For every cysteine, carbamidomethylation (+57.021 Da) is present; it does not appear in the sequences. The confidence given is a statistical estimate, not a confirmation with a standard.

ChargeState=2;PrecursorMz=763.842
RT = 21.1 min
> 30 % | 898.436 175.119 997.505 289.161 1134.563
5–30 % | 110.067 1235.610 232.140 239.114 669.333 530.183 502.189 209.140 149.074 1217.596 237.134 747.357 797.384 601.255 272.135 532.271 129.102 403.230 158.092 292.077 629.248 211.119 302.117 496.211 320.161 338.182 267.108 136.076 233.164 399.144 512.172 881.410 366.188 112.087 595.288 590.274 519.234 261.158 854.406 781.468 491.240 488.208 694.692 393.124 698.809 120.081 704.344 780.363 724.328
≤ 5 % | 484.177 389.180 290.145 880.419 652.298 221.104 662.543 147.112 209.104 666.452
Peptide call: MCTHVTQHEIDR
Confidence in the match: 99%
Other candidates: none
Modifications: only the fixed ones | Chemical formula: C61H99N21O21S2 | Share of listed intensity explained: 69% | Backbone bonds with an ion: 10 of 11 | Protein match: Mitochondrial-processing peptidase subunit beta (A0A3Q0KC72) | Location: 373-384 | Precursor neutral mass: 1525.669 Da | Residues whose order the peaks leave open: M1-C2
Ion assignments: y1 (175.119); y2 (290.145); y3 (403.230); y4 (532.271); y5 (669.333); y6 (797.384); y7 (898.436); y8 (997.505); y9 (1134.563); y10 (1235.610); b2 (292.077); b3 (393.124); b4 (530.183); b5 (629.248); y1-NH3 (158.092); y2-H2O (272.135); y5-NH3 (652.298); y6-NH3 (780.363); y7-H2O (880.419); y7-NH3 (881.410); y10-H2O (1217.596); b4-H2O (512.172); a4 (502.189); a5 (601.255); HV-CO internal (209.140); TH-CO internal (211.119); TH-H2O internal (221.104); HV internal (237.134); TH internal (239.114); HE internal (267.108); THV internal (338.182); CTH internal (399.144); TQHE internal (496.211); Imm-R-NH3 (112.087)

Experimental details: Sample source (organism): Schistosoma mansoni. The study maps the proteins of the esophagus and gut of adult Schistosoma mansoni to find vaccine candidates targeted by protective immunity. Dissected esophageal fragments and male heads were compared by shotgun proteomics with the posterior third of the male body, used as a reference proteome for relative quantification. Sample details: material: male posterior third (back end); time: adult, 45 days after mouse infection; sex: male. The digestion used trypsin.